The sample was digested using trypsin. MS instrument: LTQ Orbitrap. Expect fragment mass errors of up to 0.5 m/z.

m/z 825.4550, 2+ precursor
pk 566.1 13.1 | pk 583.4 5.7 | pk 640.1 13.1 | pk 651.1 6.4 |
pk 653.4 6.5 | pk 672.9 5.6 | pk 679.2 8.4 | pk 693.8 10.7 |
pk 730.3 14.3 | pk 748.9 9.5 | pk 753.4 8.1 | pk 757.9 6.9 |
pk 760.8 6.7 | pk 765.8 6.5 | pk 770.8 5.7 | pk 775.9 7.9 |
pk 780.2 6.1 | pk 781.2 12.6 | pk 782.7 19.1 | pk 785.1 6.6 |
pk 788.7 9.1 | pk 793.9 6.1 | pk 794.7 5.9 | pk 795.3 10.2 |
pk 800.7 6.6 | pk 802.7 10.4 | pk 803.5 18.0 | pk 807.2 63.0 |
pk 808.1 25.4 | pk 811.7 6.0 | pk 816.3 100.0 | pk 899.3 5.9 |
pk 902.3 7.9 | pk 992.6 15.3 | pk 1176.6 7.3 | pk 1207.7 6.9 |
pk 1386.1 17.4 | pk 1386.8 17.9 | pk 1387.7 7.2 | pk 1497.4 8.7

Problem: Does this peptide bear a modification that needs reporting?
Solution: Yes, it has a heavy SILAC label on K2 and a heavy SILAC label on K14.

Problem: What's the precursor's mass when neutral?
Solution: With 1.00728 as the proton mass, (m/z − 1.00728) × 2 = 1648.895 Da.

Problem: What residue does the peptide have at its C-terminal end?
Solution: K = lysine.

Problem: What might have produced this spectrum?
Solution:
1) EK(+6.02)PLALYVFSNNDK(+6.02) [almost certain]

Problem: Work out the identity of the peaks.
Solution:
  816.3 precursor-H2O++
  803.5 b7-H2O+
  1386.8 y12+
  992.6 y8+
  730.3 y6+
  566.1 y5-NH3+
  693.8 y12++
  1176.6 y10+
  1387.7 y12+ iso1
  760.8 y13++
  583.4 y5+

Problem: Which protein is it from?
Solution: Aldehyde dehydrogenase, dimeric NADP-preferring (Aldh3a1, P47739), residues 359 to 372.

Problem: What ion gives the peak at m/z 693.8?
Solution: It is y12++ at m/z 693.8: the last 12 residues (PLALYVFSNNDK), charge 2+.